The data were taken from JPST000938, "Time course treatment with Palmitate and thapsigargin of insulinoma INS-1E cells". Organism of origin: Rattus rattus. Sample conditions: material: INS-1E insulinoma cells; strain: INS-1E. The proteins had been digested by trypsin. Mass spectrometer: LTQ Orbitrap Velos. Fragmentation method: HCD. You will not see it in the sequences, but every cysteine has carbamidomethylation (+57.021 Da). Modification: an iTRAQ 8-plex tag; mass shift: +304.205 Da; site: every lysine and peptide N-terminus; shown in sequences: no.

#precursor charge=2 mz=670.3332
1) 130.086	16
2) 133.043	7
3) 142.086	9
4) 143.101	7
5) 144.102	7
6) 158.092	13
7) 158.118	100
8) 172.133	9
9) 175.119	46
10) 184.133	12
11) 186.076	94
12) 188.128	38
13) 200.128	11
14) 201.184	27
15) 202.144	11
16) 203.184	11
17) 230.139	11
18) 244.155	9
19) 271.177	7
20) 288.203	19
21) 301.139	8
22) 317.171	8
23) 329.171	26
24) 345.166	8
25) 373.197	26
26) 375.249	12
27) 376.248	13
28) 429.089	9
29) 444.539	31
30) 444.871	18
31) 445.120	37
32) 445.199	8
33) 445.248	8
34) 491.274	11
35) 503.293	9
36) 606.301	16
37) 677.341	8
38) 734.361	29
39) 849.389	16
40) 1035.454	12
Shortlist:
1. ADDACGGTLR [very high, 99%]
Elemental formula: C46[13C]7H90N17[15N]O20S
Theoretical neutral mass: 1338.6505 Da
Precursor error: +1.0 ppm
Matched intensity: 25%
Cleavages seen: 7 of 9
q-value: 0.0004
Source protein: CUB and Sushi multiple domains 2 (Csmd2, A0ABK0LJ80)
Residues: 243-252
Interpreted peaks:
1) 130.086	16 (none)
2) 133.043	7 (Imm-C(cam))
3) 142.086	9 (none)
4) 143.101	7 (none)
5) 144.102	7 (none)
6) 158.092	13 (y1-NH3)
7) 158.118	100 (none)
8) 172.133	9 (none)
9) 175.119	46 (y1)
10) 184.133	12 (none)
11) 186.076	94 (none)
12) 188.128	38 (none)
13) 200.128	11 (none)
14) 201.184	27 (none)
15) 202.144	11 (none)
16) 203.184	11 (none)
17) 230.139	11 (none)
18) 244.155	9 (none)
19) 271.177	7 (y2-NH3)
20) 288.203	19 (y2)
21) 301.139	8 (none)
22) 317.171	8 (none)
23) 329.171	26 (none)
24) 345.166	8 (none)
25) 373.197	26 (none)
26) 375.249	12 (none)
27) 376.248	13 (b1)
28) 429.089	9 (none)
29) 444.539	31 (none)
30) 444.871	18 (none)
31) 445.120	37 (none)
32) 445.199	8 (none)
33) 445.248	8 (none)
34) 491.274	11 (b2)
35) 503.293	9 (y5)
36) 606.301	16 (b3)
37) 677.341	8 (b4)
38) 734.361	29 (y7)
39) 849.389	16 (y8)
40) 1035.454	12 (none)